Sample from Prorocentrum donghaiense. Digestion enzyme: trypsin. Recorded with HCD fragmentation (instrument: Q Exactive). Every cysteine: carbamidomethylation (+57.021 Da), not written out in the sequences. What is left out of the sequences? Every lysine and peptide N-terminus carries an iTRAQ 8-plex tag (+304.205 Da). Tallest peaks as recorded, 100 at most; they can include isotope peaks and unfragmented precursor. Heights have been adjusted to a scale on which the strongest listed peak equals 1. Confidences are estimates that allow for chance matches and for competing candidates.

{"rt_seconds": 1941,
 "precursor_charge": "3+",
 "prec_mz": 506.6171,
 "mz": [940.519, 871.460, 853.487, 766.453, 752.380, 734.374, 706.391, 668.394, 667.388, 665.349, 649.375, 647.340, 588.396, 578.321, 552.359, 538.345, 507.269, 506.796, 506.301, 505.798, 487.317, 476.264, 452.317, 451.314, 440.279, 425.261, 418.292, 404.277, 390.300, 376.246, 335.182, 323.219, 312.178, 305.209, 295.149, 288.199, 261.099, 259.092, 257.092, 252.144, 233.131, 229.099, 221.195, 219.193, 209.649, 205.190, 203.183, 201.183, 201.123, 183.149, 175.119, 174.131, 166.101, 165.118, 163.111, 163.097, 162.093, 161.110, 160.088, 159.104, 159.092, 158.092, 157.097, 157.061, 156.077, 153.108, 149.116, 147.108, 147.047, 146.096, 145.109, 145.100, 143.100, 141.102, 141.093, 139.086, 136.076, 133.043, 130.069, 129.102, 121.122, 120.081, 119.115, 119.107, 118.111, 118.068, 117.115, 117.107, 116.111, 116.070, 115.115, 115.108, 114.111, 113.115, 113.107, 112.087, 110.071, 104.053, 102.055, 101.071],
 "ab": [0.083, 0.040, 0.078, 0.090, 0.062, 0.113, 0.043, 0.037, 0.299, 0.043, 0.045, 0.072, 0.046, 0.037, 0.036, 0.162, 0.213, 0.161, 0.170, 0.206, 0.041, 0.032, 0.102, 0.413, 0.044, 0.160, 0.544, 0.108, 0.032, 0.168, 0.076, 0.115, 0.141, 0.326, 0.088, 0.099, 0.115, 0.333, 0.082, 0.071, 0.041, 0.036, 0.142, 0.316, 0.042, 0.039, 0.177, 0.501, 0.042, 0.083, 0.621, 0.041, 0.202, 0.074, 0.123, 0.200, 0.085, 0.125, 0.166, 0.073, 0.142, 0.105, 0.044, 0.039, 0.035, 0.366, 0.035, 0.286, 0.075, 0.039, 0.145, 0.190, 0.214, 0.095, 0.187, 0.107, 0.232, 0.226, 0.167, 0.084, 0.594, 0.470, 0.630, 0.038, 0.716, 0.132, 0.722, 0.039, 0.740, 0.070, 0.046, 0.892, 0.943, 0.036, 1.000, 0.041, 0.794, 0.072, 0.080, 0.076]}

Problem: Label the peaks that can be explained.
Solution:
102.06 → Imm-E
110.07 → Imm-H
112.09 → Imm-R-17
113.11 → reporter ion
113.12 → reporter ion
114.11 → reporter ion
115.11 → reporter ion
115.12 → reporter ion
116.11 → reporter ion
117.11 → reporter ion
117.12 → reporter ion
118.11 → reporter ion
119.11 → reporter ion
119.12 → reporter ion
121.12 → reporter ion
133.04 → Imm-C(cam)
158.09 → y1-17
175.12 → y1
295.15 → y2-17
305.21 → cleaved tag
312.18 → y2
390.30 → a1
418.29 → b1
425.26 → y3
538.35 → y4
578.32 → b2
647.34 → b3-18
649.38 → y5-18
665.35 → b3
667.39 → y5
668.39 → y5 13C
734.37 → b4-18
752.38 → b4
766.45 → y6
853.49 → y7
940.52 → y8

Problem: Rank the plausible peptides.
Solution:
#1 ICSSVELIHR (prob. 99%)

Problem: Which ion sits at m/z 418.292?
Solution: m/z 418.292 is assigned as b1, that is, the first residue (I), charge 1+.